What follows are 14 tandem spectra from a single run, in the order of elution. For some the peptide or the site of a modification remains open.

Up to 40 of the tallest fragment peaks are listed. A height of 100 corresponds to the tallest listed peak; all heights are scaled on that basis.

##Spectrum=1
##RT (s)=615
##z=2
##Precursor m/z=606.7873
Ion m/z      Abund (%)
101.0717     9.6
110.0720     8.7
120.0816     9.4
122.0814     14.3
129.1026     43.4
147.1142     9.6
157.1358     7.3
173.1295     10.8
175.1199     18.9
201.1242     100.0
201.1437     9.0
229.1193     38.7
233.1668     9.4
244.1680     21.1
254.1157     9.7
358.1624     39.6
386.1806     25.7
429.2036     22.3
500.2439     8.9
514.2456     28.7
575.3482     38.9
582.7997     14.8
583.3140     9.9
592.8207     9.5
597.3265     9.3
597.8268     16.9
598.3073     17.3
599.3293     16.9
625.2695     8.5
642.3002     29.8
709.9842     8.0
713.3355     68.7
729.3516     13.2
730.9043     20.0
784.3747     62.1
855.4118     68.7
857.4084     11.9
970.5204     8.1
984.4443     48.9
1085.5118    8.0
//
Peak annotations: 101.0717 (imm Q); 175.1199 (y1); 201.1242 (a2); 229.1193 (b2); 358.1624 (b3); 386.1806 (y4); 429.2036 (b4); 500.2439 (b5); 514.2456 (y5); 625.2695 (y6-NH3); 642.3002 (y6); 713.3355 (y7); 784.3747 (y8); 855.4118 (y9); 984.4443 (y10)
Putative peptide: DIEAAAQQGN[Ammonia-loss]GR, likely

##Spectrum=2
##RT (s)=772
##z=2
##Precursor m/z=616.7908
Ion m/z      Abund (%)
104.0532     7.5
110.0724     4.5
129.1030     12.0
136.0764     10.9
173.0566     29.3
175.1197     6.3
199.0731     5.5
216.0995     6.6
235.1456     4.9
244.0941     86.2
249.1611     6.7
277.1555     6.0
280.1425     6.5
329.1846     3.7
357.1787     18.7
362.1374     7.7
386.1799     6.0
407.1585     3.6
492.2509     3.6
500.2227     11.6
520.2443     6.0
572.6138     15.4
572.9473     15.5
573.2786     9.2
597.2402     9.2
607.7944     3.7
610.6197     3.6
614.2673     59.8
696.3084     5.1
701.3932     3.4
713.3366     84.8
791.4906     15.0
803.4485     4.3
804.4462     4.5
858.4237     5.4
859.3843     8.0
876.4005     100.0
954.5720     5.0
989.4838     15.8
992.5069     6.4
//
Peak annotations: 136.0764 (imm Y); 173.0566 (b2); 175.1197 (y1); 216.0995 (a3); 244.0941 (b3); 249.1611 (LY-CO internal); 277.1555 (LY internal); 329.1846 (a4); 357.1787 (b4); 386.1799 (y4); 492.2509 (a5); 500.2227 (y5); 520.2443 (b5); 597.2402 (y6-NH3); 614.2673 (y6); 696.3084 (y7-NH3); 713.3366 (y7); 876.4005 (y8); 989.4838 (y9)
Putative peptide: DGALYVNNGN[Ammonia-loss]GR, possible / DGALYVNN[Ammonia-loss]GNGR, unlikely
The peaks do not settle the modification site.

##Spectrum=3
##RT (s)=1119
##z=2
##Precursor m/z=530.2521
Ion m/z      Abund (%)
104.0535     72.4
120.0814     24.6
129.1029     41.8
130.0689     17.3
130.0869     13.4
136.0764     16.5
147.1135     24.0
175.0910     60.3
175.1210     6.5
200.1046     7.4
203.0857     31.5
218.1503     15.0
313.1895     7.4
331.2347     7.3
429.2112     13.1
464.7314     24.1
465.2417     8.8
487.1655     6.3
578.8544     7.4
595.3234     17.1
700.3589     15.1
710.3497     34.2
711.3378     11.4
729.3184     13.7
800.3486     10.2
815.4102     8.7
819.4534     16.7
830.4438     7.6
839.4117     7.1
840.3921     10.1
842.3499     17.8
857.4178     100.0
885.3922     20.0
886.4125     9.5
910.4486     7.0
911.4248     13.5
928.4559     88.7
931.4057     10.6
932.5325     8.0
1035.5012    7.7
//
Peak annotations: 104.0535 (imm M); 120.0814 (imm F); 129.1029 (y1-H2O); 130.0869 (y1-NH3); 147.1135 (y1); 175.0910 (a2); 203.0857 (b2); 218.1503 (y2); 429.2112 (y7(2+)); 464.7314 (y8(2+)); 487.1655 (b4); 710.3497 (y6); 839.4117 (y7-H2O); 840.3921 (y7-NH3); 842.3499 (b7); 857.4178 (y7); 910.4486 (y8-H2O); 911.4248 (y8-NH3); 928.4559 (y8)
Putative peptide: MAFDQINAK plus a sodium ion in place of a proton (+21.982 Da), site not determined, probable

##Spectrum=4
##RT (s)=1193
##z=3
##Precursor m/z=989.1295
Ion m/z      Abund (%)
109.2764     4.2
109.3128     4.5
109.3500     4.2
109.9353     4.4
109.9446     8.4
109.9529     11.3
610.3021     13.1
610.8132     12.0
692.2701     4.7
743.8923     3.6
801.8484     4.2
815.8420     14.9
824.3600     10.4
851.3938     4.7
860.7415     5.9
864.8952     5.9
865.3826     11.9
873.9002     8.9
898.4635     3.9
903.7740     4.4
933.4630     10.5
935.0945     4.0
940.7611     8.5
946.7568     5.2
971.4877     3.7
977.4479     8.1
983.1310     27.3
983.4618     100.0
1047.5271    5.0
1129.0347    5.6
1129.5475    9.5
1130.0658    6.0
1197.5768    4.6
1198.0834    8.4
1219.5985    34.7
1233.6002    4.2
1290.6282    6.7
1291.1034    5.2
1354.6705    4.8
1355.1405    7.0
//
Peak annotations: 610.3021 (y10(2+)); 692.2701 (b7-NH3); 743.8923 (y13(2+)); 815.8420 (b16-NH3(2+)); 824.3600 (b16(2+)); 864.8952 (b17-H2O(2+)); 865.3826 (b17-NH3(2+)); 873.9002 (b17(2+)); 983.1310 (precursor-H2O(3+)); 983.4618 (precursor-NH3(3+)); 1047.5271 (y19(2+)); 1129.0347 (y20(2+)); 1197.5768 (y21(2+)); 1198.0834 (y21(2+)+i); 1219.5985 (y10)
Putative peptide: QEEGGAHYLDVNSGPAVPTEERPEAYK plus a sodium ion in place of a proton (+21.982 Da), site not determined, possible

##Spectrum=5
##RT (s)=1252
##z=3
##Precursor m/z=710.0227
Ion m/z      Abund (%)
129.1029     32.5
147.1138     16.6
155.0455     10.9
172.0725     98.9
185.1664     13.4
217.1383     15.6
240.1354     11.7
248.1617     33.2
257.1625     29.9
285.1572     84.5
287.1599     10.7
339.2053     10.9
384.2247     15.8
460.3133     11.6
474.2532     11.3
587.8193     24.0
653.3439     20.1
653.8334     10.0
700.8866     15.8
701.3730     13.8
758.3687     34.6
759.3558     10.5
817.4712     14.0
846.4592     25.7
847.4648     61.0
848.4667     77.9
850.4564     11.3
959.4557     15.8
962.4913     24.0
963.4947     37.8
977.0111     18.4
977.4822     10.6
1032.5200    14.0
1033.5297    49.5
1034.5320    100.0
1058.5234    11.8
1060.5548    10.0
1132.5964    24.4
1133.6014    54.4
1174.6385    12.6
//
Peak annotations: no assignments
Putative peptide: no reliable match

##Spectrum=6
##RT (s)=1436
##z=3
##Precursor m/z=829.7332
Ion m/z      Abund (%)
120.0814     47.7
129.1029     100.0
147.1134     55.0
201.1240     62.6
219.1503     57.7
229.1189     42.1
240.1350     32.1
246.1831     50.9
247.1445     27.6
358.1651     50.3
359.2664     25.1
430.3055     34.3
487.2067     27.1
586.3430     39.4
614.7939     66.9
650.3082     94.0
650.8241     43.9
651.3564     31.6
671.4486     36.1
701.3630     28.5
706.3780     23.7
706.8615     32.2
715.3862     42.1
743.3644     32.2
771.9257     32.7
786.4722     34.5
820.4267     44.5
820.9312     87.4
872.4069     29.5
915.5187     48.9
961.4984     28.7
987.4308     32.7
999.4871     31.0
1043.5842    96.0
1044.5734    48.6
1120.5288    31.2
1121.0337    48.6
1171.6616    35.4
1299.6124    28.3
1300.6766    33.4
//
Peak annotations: no assignments
Putative peptide: not identified

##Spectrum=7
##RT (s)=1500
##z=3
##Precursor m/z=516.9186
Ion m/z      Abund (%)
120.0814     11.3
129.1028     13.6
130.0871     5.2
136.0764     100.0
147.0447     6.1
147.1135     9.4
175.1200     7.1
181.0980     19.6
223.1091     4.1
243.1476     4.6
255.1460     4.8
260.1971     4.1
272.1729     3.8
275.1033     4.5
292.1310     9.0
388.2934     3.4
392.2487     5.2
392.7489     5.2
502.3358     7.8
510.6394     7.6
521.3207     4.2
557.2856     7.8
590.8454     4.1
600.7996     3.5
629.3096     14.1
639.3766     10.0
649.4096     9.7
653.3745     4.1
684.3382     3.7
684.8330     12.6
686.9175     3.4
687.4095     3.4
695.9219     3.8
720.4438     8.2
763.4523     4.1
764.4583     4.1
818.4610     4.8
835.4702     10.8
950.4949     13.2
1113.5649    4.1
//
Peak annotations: 120.0814 (imm F); 129.1028 (y1-H2O); 130.0871 (y1-NH3); 136.0764 (imm Y); 147.1135 (y1); 243.1476 (NK internal); 260.1971 (y2); 275.1033 (b2-NH3); 292.1310 (b2); 388.2934 (y3); 502.3358 (y4); 557.2856 (y9(2+)); 600.7996 (y10(2+)); 629.3096 (y11(2+)); 649.4096 (y5); 684.3382 (y12-H2O(2+)); 684.8330 (y12-NH3(2+)); 720.4438 (y6); 835.4702 (y7); 950.4949 (y8); 1113.5649 (y9)
Putative peptide: YQGSYDDAFNKLK, confident

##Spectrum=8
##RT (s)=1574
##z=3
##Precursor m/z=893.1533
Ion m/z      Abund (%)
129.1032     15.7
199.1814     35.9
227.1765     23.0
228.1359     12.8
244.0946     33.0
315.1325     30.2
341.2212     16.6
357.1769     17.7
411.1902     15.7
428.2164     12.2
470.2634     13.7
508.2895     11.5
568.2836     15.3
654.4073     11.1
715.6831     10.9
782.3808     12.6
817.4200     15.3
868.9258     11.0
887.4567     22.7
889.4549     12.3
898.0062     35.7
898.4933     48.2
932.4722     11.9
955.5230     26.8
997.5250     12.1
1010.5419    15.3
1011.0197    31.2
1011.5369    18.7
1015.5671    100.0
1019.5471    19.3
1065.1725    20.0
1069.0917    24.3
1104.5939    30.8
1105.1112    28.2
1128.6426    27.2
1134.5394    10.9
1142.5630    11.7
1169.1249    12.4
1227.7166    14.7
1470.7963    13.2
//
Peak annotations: 129.1032 (y1-H2O); 199.1814 (a2); 227.1765 (b2); 228.1359 (LN internal); 244.0946 (NE internal); 315.1325 (NEA internal); 341.2212 (b3); 357.1769 (LNE internal); 428.2164 (LNEA internal); 470.2634 (b4); 508.2895 (y8(2+)); 654.4073 (y5); 887.4567 (precursor-NH3(3+)); 898.4933 (y15(2+)); 955.5230 (y16(2+)); 1010.5419 (y17-H2O(2+)); 1011.0197 (y17-NH3(2+)); 1015.5671 (y8); 1019.5471 (y17(2+)); 1069.0917 (y18(2+)); 1104.5939 (y19(2+)); 1128.6426 (y9); 1169.1249 (y20(2+)); 1227.7166 (y10); 1470.7963 (y12)
Putative peptide: LLNEAVQNPN[Deamidated]LDQVIPTYHKIEK, possible / LLNEAVQN[Deamidated]PNLDQVIPTYHKIEK, unlikely / LLNEAVQ[Deamidated]NPNLDQVIPTYHKIEK, unlikely
The peaks do not settle the modification site.

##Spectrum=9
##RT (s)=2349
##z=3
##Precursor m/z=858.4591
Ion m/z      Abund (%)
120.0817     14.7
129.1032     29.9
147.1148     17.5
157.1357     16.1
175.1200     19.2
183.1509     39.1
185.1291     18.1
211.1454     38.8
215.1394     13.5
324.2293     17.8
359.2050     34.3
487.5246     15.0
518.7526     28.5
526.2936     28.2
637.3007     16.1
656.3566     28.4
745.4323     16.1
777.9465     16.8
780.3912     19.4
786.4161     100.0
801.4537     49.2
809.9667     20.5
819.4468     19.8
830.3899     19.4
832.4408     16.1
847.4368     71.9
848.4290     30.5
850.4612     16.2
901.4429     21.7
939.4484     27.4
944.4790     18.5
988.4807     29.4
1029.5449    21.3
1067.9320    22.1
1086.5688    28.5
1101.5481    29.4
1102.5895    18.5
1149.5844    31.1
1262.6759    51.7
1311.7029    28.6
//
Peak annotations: 175.1200 (y1); 215.1394 (a2); 324.2293 (PLL internal); 518.7526 (b9(2+)); 526.2936 (PLLSD internal); 656.3566 (y12(2+)); 786.4161 (y7); 901.4429 (y8); 939.4484 (b8); 988.4807 (y9); 1101.5481 (y10); 1149.5844 (b10); 1262.6759 (b11); 1311.7029 (y12)
Putative peptide: IELN[Deamidated]HTTEPLLPLLSDPALTDNR, likely

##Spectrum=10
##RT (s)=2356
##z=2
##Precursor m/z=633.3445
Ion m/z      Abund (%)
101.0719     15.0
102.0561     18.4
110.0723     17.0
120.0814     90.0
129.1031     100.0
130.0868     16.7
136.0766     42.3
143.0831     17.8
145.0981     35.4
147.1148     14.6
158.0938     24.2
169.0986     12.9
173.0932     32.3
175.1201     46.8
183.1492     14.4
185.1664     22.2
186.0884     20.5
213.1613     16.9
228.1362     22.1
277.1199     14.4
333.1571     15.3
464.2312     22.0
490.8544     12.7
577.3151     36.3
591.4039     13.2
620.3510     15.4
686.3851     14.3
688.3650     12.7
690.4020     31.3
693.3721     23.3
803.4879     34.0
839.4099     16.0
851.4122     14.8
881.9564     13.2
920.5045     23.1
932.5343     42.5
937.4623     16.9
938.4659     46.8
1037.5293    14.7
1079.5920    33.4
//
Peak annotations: 102.0561 (imm E); 120.0814 (imm F); 158.0938 (a2); 175.1201 (y1); 186.0884 (b2); 333.1571 (b3); 464.2312 (y4); 577.3151 (y5); 688.3650 (b6); 690.4020 (y6); 803.4879 (y7); 932.5343 (y8); 1079.5920 (y9)
Putative peptide: NAFELIIMGTR at M+1, confident

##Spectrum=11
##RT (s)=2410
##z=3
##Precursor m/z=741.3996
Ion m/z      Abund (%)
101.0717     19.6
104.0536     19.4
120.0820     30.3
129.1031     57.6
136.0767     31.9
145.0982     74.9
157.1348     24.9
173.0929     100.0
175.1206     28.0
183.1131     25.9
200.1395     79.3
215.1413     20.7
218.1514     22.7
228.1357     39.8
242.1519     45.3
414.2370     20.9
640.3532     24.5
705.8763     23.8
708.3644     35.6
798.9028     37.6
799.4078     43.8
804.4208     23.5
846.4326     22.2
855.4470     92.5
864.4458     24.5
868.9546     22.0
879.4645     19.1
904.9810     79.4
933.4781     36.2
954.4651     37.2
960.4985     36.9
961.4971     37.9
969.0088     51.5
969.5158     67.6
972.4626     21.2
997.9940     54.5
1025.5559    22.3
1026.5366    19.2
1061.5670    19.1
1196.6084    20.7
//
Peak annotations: no assignments
Putative peptide: no reliable match

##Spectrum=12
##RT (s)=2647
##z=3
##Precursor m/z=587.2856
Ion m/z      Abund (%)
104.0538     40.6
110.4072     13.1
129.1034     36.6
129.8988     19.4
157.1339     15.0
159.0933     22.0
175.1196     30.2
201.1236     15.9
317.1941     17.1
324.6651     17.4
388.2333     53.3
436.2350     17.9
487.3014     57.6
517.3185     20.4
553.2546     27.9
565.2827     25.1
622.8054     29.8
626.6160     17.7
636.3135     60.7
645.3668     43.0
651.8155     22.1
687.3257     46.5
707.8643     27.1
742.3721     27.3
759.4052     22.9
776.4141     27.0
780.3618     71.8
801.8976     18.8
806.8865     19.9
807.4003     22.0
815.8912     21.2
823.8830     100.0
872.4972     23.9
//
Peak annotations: 159.0933 (imm W); 175.1196 (y1); 201.1236 (b2); 436.2350 (y3); 565.2827 (y4); 622.8054 (y11(2+)); 636.3135 (y5); 687.3257 (y12(2+)); 780.3618 (y13(2+)); 823.8830 (y14(2+))
Putative peptide: ISWEEATTAIAENFR and a sodium ion in place of a proton (+21.982 Da), position not fixed by the fragments, probable

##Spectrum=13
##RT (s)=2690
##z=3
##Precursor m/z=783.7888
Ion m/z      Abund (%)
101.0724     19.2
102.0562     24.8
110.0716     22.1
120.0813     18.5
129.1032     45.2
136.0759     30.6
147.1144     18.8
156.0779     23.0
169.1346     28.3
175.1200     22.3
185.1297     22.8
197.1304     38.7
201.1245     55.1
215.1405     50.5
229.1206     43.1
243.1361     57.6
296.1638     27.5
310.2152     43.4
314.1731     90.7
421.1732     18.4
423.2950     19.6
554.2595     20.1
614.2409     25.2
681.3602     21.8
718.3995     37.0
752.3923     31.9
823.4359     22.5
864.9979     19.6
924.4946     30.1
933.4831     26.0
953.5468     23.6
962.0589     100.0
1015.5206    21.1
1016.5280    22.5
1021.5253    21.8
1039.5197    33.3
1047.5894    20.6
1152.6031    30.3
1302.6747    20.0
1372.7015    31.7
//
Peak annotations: 102.0562 (a1); 129.1032 (y1-H2O); 147.1144 (y1); 215.1405 (a2); 243.1361 (b2); 296.1638 (b3-H2O); 310.2152 (LPV internal); 314.1731 (b3); 864.9979 (b17-H2O(2+)); 953.5468 (y18-NH3(2+)); 962.0589 (y18(2+)); 1016.5280 (y9); 1372.7015 (y13)
Putative peptide: ELALPVILKAN[Deamidated]GLDALNDLVEK, likely

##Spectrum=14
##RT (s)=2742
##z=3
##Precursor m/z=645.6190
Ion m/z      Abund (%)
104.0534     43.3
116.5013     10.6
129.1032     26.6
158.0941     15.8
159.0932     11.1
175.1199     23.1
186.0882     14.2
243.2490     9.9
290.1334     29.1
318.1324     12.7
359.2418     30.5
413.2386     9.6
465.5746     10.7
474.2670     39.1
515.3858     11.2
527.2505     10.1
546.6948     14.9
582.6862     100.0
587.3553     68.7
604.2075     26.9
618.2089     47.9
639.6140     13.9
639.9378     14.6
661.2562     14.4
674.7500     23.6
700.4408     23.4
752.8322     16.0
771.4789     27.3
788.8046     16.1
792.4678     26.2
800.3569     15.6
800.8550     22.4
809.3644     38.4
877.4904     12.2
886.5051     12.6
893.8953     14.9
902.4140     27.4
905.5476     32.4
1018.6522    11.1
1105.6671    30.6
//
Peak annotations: 104.0534 (imm M); 158.0941 (y1-NH3); 159.0932 (imm W); 175.1199 (y1); 290.1334 (a2); 318.1324 (b2); 359.2418 (y3); 474.2670 (y4); 527.2505 (y9(2+)); 587.3553 (y5); 639.6140 (precursor-H2O(3+)); 639.9378 (precursor-NH3(3+)); 700.4408 (y6); 771.4789 (y7); 800.3569 (y14-H2O(2+)); 800.8550 (y14-NH3(2+)); 809.3644 (y14(2+)); 886.5051 (y8); 893.8953 (y15-NH3(2+)); 902.4140 (y15(2+))
Putative peptide: MWNYASEEDAILDALR + a calcium ion in place of two protons (+37.947 Da) (site open), probable

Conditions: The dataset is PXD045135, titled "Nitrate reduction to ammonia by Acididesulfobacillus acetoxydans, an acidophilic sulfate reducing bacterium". Sample organism: Acididesulfobacillus acetoxydans. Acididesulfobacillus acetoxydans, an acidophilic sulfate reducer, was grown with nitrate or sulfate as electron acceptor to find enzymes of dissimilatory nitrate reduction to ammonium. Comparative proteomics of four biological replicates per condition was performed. Recorded for this sample: strain: DSM 29876; material: cells; medium: anoxic basal medium with glycerol and yeast extract; time: mid-exponential phase; treatment: nitrate as electron acceptor (20 mM nitrate). Cleaved with trypsin. The instrument was Orbitrap Exploris 480, and the fragmentation method was HCD.